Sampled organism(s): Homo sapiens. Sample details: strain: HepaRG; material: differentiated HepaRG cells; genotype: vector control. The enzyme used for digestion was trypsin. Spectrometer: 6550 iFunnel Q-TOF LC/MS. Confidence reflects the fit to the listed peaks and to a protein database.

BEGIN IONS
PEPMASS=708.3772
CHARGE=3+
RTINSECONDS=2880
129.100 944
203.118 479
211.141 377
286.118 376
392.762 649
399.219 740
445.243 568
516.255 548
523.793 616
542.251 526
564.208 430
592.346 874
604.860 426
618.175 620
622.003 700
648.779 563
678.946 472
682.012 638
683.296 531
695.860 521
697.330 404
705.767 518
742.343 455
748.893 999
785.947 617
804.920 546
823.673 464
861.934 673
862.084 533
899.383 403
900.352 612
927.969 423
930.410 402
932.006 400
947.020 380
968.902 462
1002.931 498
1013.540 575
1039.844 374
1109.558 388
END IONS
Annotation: nothing assigned
Ranking: not identified
Observed mass: 2122.110 Da